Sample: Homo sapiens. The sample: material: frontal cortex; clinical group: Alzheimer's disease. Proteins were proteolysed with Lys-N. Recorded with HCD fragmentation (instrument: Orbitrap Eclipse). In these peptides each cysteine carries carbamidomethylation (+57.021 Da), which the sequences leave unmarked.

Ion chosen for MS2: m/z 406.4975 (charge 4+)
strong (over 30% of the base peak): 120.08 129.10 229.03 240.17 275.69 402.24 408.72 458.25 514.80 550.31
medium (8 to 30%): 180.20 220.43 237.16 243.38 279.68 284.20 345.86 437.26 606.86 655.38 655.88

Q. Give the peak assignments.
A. 279.68 = y4^2 | 402.24 = p-NH3^4 | 408.72 = y6^2 | 437.26 = y11^3 | 458.25 = y7^2 | 514.80 = y8^2 | 550.31 = y9^2 | 606.86 = y10^2 | 655.38 = y11^2 | 655.88 = y11^2 isotope

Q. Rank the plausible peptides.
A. KGKPLALVEEIRNR (prob. 99%)

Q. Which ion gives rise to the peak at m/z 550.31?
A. The peak at m/z 550.31 is the ion y9^2, which here means the last 9 residues (ALVEEIRNR), charge 2+.

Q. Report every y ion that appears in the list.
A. y4, y6, y7, y8, y9, y10 and y11.